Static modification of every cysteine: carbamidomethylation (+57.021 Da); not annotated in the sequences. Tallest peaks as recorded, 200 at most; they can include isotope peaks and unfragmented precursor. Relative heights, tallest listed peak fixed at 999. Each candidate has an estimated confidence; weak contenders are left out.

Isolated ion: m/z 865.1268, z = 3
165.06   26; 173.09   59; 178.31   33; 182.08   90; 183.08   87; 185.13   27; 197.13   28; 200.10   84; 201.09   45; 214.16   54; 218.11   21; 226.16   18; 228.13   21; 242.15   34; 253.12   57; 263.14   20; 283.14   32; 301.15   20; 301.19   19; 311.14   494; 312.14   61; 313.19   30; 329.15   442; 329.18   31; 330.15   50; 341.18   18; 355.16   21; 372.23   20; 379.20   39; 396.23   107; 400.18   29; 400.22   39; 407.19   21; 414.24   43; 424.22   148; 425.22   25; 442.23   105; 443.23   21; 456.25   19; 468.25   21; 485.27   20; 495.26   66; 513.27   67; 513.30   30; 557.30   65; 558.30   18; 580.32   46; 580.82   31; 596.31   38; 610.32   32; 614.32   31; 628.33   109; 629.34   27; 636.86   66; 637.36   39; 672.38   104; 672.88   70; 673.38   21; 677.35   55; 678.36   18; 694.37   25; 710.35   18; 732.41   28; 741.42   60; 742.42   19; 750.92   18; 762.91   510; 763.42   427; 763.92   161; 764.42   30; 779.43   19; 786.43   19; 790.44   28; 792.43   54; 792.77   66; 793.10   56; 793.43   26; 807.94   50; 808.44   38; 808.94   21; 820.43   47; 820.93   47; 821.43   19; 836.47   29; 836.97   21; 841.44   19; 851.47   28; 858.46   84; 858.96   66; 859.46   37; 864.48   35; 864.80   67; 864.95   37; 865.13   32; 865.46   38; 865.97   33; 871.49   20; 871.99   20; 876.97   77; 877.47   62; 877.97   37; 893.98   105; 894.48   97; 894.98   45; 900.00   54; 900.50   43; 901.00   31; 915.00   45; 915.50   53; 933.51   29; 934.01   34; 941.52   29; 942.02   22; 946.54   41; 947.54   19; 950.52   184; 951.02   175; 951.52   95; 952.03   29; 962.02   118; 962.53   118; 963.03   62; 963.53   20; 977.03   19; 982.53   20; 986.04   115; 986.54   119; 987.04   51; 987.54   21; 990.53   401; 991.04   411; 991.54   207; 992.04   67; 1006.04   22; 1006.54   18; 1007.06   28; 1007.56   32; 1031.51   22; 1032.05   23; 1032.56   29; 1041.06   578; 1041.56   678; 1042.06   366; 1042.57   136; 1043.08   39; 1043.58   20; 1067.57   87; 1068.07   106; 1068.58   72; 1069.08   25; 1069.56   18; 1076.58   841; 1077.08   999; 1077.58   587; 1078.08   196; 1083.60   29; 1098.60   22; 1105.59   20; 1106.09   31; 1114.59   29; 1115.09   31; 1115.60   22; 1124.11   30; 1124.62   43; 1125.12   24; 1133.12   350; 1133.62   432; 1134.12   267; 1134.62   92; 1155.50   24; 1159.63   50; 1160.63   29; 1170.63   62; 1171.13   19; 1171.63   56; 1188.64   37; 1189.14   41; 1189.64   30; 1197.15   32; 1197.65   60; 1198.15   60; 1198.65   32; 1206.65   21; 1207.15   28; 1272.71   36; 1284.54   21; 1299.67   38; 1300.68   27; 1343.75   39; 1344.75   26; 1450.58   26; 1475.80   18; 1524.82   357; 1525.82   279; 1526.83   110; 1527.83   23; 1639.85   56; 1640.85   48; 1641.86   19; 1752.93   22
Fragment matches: 182.08 (y1 +Y), 253.12 (y2 +A), 677.35 (y6), 790.44 (y7 +L), 946.54 (y8 +R), 1083.60 (y9 +H), 1170.63 (y10 +S), 1299.67 (y11 +E), 1524.82 (y13 +PK), 762.91 (y13^2), 1639.85 (y14 +D), 820.43 (y14^2), 1752.93 (y15 +I), 876.97 (y15^2), 933.51 (y16^2 +I), 962.02 (y17^2 +G), 990.53 (y18^2 +G), 1041.06 (y19^2 +T), 1076.58 (y20^2 +A), 1133.12 (y21^2 +I), 1197.15 (y22^2 +Q), 201.09 (b2 +EA), 329.15 (b3 +Q), 442.23 (b4 +I), 513.27 (b5 +A), 614.32 (b6 +T), 841.44 (b9 +GGI), 1069.56 (b11 +ID), 1114.59 (b21^2), 1206.65 (b23^2 +IA), 1032.05 (y19-H2O^2), 1067.57 (y20-H2O^2), 1124.11 (y21-H2O^2), 1188.64 (y22-NH3^2), 183.08 (b2-H2O), 311.14 (b3-H2O), 424.22 (b4-H2O), 495.26 (b5-H2O), 596.31 (b6-H2O), 710.35 (b8-H2O), 1105.59 (b21-H2O^2), 1106.09 (b21-NH3^2), 1197.65 (b23-H2O^2), 173.09 (a2), 301.15 (a3), 414.24 (a4), 485.27 (a5), 1041.56 (a11), 865.13 (precursor^3), 185.13 (IA internal), 197.13 (PV internal), 200.10 (AQ internal), 214.16 (QI-CO internal), 226.16 (PK internal), 228.13 (GGI internal), 242.15 (QI internal), 313.19 (AQI internal), 329.18 (TGGI internal), 341.18 (DPK internal), 312.14 (b3-H2O iso1), 330.15 (b3 iso1), 425.22 (b4-H2O iso1), 443.23 (b4 iso1), 678.36 (y6 iso1), 763.42 (y13^2 iso1), 763.92 (y13^2 iso2), 764.42 (y13^2 iso3), 820.93 (y14^2 iso1), 821.43 (y14^2 iso2), 865.46 (precursor^3 iso1), 877.47 (y15^2 iso1), 877.97 (y15^2 iso2), 934.01 (y16^2 iso1), 947.54 (y8 iso1), 962.53 (y17^2 iso1), 963.03 (y17^2 iso2), 963.53 (y17^2 iso3), 991.04 (y18^2 iso1), 991.54 (y18^2 iso2), 992.04 (y18^2 iso3), 1032.56 (y19-H2O^2 iso1), 1042.57 (a11 iso1), 1068.07 (y20-H2O^2 iso1), 1068.58 (y20-H2O^2 iso2), 1069.08 (y20-H2O^2 iso3), 1077.08 (y20^2 iso1), 1077.58 (y20^2 iso2), 1078.08 (y20^2 iso3), 1115.09 (b21^2 iso1), 1115.60 (b21^2 iso2), 1124.62 (y21-H2O^2 iso1), 1125.12 (y21-H2O^2 iso2), 1133.62 (y21^2 iso1), 1134.12 (y21^2 iso2), 1134.62 (y21^2 iso3), 1171.63 (y10 iso1), 1189.14 (y22-NH3^2 iso1), 1189.64 (y22-NH3^2 iso2), 1198.15 (b23-H2O^2 iso1), 1198.65 (b23-H2O^2 iso2), 1207.15 (b23^2 iso1), 1300.68 (y11 iso1), 1525.82 (y13 iso1), 1526.83 (y13 iso2), 1527.83 (y13 iso3), 1640.85 (y14 iso1), 1641.86 (y14 iso2)
Top hit: EAQIATGGIIDPKESHRLPVDIAY 99%
Monoisotopic mass: 2592.3548 Da; Mass error: +1.5 ppm; Bond coverage: 19 of 23; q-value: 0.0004; Order not shown by the fragments: E1-A2, P12-K13, P19-D21

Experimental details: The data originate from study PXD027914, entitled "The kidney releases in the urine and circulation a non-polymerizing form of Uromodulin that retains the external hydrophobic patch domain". The material is from Homo sapiens. Sample details: method: Orbitrap Fusion Lumos, chymotrypsin digest, EThcD. For digestion, chymotrypsin was used. Note that fragmentation was by HCD.